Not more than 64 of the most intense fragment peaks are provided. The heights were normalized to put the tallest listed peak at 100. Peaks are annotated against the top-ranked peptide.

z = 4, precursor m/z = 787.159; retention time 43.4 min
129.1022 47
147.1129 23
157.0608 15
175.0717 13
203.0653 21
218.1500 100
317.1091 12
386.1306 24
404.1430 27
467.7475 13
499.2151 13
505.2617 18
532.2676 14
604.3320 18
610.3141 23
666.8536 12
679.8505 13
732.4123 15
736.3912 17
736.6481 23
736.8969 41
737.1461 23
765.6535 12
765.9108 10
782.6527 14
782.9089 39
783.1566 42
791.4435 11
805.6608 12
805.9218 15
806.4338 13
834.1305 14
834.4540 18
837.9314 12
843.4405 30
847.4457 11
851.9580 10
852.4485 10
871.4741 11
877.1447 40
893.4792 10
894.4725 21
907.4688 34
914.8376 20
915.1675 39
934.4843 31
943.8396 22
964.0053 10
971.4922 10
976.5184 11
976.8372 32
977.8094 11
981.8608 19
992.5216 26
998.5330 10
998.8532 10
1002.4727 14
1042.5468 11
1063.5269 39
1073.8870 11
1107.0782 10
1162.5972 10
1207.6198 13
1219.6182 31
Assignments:
147.11  y1+ +K
218.15  y2+ +A
505.26  y5+ +TAD
604.33  y6+ +V
847.45  y8+ +DK
934.48  y9+ +S
467.75  y9++
1063.53  y10+ +E
532.27  y10++
1162.60  y11+ +V
1219.62  y12+ +G
610.31  y12++
666.85  y13++ +L
837.93  y16++ +VDQ
894.47  y17++ +I
834.13  y23+++
877.14  y24+++ +E
914.84  y25+++ +I
943.84  y26+++ +S
981.86  y27+++ +N
736.65  y27++++
203.07  b2+ +SD
317.11  b3+ +N
404.14  b4+ +S
1002.47  b9+
679.85  b12++ +RSI
736.39  b13++ +I
843.44  b15++ +VD
907.47  b16++ +Q
964.01  b17++ +L
992.52  b18++ +G
976.84  b27+++
129.10  y1-H2O+
386.13  b4-H2O+
499.22  b5-H2O+
175.07  a2+
782.65  prec-H2O++++
782.91  prec-NH3++++
736.90  y27++++ 13C
737.15  y27++++ 13C2
783.16  prec-NH3++++ 13C
915.17  y25+++ 13C
Peptide call: SDNSIEEKVRSIIVDQLGVESDKVTADAK 90%
Formula: C132H225N37O51
Theoretical neutral mass: 3144.6150 Da
Bonds covered: 19 of 28
From protein: Acyl carrier protein (acpP, B2UQS2)
Residues: 2-30
Taxon: Akkermansia muciniphila
Precursor neutral mass: 3144.607 Da
Order not fixed by the main ion series: S1-D2, E7-V9, R10-I12, V14-D15, D22-K23, T25-D27

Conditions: Sample organism: Akkermansia muciniphila ATCC BAA-835. Experimental condition: strain: MucT (ATCC BAA-835); material: cells; medium: basal medium; treatment: vehicle control; time: 21 h. Cleavage enzyme: trypsin. Fragmentation by HCD; spectra measured on Orbitrap Exploris 480.